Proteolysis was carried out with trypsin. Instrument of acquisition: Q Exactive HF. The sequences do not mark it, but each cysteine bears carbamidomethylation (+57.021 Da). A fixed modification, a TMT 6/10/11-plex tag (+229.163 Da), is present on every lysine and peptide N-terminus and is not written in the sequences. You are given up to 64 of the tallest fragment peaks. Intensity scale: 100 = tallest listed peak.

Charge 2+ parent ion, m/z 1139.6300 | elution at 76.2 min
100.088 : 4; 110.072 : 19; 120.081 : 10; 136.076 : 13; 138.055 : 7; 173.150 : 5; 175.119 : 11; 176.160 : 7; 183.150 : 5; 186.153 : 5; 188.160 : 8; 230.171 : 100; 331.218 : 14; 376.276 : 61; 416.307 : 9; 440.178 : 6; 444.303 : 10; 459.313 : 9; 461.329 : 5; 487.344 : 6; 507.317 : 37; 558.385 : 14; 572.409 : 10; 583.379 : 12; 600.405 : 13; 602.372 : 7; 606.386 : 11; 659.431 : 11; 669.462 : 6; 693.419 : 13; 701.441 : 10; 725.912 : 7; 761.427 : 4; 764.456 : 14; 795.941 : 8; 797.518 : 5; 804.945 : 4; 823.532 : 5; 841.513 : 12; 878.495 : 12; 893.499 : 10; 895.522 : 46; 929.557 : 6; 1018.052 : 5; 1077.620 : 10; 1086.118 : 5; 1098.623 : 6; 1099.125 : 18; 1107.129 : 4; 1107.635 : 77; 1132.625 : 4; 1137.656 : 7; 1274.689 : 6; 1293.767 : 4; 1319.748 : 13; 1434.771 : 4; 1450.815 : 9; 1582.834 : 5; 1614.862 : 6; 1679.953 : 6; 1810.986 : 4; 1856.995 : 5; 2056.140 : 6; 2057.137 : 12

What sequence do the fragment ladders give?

The precursor m/z of 1139.6300 at charge 2+ translates to a neutral mass of 2277.245 Da.

Reading the y ions from the C-terminus, with water plus a proton (19.018) as the start:
y1 376.276: +357.258 = K(+229.16)
y2 507.317: +131.041 = M
y3 606.386: +99.069 = V
y4 693.419: +87.033 = S
y5 764.456: +71.037 = A
y6 893.499: +129.043 = E
y8 1077.620: +184.121 = tentatively A + L/I, order unknown
y10 1319.748: +242.128 = tentatively E + L/I, order unknown
y11 1434.771: +115.023 = D
From the last y ion to the intact peptide (MH+): 843.48 = unidentified residues

For the b series, read from the N-terminus and start from a proton (1.007):
b1 331.218: +330.211 = T with the terminal +229.16
b2 444.303: +113.085 = L/I
b3 600.405: +156.102 = R

Joining the ladders at b 600.405 and y 1434.771: 244.08 = tentatively D + E, or M(+15.99) + P, order unknown

These singly charged ions give only part of the sequence: TLR(244.08 Da)D(242.128 Da)(184.121 Da)EASVMK. L is written for L/I.

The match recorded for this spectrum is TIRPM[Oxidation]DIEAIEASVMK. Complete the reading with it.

244.08 = PM[Oxidation] (calculated 244.088)
242.128 = IE (calculated 242.127)
184.121 = AI (calculated 184.121)
Its calculated mass is 2277.248 Da, and the precursor gives 2277.245.

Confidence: fairly confident, 90%
Ions assigned: y1 (376.276) | y2 (507.317) | y3 (606.386) | y4 (693.419) | y5 (764.456) | y6 (893.499) | y8 (1077.620) | y10 (1319.748) | y11 (1434.771) | b1 (331.218) | b2 (444.303) | b3 (600.405) | y13-64 (1614.862) | b3-17 (583.379) | b6-64 (895.522) | b8-64 (1137.656) | b11-64 (1450.815) | a2 (416.307) | a3 (572.409) | precursor-64^2 (1107.635) | tag ion (230.171)